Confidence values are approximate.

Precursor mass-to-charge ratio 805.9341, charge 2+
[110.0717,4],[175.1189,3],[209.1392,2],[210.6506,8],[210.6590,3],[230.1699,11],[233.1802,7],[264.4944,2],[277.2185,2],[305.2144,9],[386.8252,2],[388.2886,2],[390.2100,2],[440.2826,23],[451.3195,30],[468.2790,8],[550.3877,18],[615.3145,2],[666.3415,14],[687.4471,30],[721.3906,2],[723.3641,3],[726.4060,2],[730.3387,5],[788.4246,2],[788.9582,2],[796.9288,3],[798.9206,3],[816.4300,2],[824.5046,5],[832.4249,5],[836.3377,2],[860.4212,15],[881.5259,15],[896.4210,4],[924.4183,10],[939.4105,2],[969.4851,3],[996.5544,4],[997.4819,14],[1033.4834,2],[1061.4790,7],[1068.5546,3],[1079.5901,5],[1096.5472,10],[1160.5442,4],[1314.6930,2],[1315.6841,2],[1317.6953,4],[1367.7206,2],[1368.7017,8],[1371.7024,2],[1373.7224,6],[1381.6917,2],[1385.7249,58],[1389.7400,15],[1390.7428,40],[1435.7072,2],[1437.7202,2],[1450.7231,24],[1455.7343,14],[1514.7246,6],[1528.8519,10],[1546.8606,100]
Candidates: {"(tmtpro)-YM(ox)DGHHVK(tmtpro)": "99%"}
Elemental formula: C59[13C]14H113N15[15N]4O19S
Calculated monoisotopic mass: 1609.8532 Da
Mass error: +0.3 ppm
Share of listed intensity explained: 40%
Backbone bonds with an ion: 7 of 7
Protein match: Mitochondrial import inner membrane translocase subunit TIM50 (TIMM50, A0A9F2QYU3)
Position in protein: 187-194
Species: Python bivittatus
Precursor neutral mass: 1609.854 Da
Peak identities:
mz,ion
451.3195,y1
550.3877,y2
687.4471,y3
824.5046,y4
881.5259,y5
996.5544,y6
468.2790,b1
615.3145,b2
730.3387,b3
924.4183,b5
1061.4790,b6
1160.5442,b7
1079.5901,y7-CH4SO
666.3415,b3-CH4SO
723.3641,b4-CH4SO
860.4212,b5-CH4SO
997.4819,b6-CH4SO
1096.5472,b7-CH4SO
440.2826,a1
896.4210,a5
1033.4834,a6
796.9288,precursor-H2O(2+)
110.0717,imm H
305.2144,intact tag

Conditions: organism=Python bivittatus. Sample details: material: heart ventricle tissue; mixed: pooled feeding timepoints (TMT multiplex). The digestion used trypsin. Analysis was carried out on Q Exactive HF-X. The peak lists were processed by MaxQuant, which moves fragments of known charge to their 1+ m/z.